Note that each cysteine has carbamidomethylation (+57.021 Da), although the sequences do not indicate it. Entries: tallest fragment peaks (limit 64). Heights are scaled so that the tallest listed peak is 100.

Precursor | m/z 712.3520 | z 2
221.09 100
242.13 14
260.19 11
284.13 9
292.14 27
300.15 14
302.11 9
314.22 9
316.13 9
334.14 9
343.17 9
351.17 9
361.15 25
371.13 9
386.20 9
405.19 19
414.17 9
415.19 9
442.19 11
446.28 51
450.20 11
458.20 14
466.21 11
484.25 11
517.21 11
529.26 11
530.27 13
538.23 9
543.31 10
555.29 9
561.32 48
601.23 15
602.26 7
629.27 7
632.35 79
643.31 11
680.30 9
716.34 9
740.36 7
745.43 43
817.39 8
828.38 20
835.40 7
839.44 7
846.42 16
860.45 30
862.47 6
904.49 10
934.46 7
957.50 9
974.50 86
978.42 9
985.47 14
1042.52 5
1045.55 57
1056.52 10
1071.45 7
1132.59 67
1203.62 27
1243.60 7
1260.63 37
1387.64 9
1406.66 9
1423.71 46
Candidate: YGASANDIADWLK (0.99)
Mods: none
Molecular formula: C64H94N16O21
Calculated mass: 1422.6779 Da
Precursor error: +8.1 ppm
Share of listed intensity explained: 60%
Bonds covered: 10 of 12
Neutral mass: 1422.689 Da
Matched peaks: 221.09 [b2], 974.50 [y8], 632.35 [y5], 1132.59 [y10], 1045.55 [y9], 446.28 [y3], 561.32 [y4], 745.43 [y6], 1260.63 [y12], 860.45 [y7], 1203.62 [y11], 292.14 [b3], 361.15 [b4-18], 450.20 [b5], 543.31 [y4-18], 302.11 [int(DW)], 415.19 [int(DIAD)], 978.42 [b10], 1243.60 [y12-17]

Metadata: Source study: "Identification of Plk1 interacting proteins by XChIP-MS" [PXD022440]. The origin of the sample is Xenopus laevis. Conditions of this sample: material: chromatin immunoprecipitate from sperm nuclei replicated in egg extract; extract: formaldehyde cross-linked chromatin immunoprecipitation, in-gel tryptic digest. Digestion of the proteins employed trypsin. Analysis was carried out on TripleTOF 4600.